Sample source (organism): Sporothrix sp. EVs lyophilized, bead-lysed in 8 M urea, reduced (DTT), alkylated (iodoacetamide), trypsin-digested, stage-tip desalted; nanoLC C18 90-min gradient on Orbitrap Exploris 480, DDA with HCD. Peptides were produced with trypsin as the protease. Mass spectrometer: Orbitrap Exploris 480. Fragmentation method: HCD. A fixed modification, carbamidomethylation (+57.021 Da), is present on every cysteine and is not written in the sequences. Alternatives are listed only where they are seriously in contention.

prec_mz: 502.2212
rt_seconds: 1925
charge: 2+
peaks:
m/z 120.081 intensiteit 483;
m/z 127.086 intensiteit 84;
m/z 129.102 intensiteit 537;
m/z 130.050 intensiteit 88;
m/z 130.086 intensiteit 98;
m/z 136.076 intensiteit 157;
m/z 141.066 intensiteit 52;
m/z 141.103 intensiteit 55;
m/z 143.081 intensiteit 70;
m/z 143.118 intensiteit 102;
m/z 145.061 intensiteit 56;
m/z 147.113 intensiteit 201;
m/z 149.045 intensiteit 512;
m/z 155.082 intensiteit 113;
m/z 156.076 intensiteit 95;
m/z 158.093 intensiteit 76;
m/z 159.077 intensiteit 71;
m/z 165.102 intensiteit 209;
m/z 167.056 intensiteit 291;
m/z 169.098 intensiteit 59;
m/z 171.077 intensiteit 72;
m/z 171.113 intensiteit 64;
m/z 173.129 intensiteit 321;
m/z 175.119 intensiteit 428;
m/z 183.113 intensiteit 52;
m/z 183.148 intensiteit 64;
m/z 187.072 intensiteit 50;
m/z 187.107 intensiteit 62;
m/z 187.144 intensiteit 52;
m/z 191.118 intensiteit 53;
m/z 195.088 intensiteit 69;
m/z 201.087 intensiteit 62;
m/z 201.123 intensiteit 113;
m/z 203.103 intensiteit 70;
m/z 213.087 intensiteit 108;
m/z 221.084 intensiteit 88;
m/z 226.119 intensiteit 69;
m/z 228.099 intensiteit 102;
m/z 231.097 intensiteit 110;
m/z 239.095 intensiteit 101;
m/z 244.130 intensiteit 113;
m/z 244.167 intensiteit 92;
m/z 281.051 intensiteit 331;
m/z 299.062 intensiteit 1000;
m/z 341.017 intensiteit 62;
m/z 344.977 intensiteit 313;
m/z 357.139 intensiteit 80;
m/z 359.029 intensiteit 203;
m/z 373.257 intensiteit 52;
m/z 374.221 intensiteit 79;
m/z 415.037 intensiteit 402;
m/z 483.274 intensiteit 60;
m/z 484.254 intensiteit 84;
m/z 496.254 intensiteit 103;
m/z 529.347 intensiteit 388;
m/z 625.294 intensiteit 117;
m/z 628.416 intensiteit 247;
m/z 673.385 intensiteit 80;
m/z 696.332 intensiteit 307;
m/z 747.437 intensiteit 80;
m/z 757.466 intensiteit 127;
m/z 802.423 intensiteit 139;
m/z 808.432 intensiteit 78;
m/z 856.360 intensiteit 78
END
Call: FCAEAYSR (prob. 0.99)
Modified residues: only the fixed ones | Precursor error: +4.9 ppm | Share of listed intensity explained: 17% | Cleavages seen: 5 of 7 | Precursor neutral mass: 1002.428 Da | Residues whose order the peaks leave open: A5-S7
Fragment assignments: [(120.081, "immonium F"), (136.076, "immonium Y"), (158.093, "y1-NH3"), (175.119, "y1"), (496.254, "y4"), (625.294, "y5"), (696.332, "y6"), (856.360, "y7")]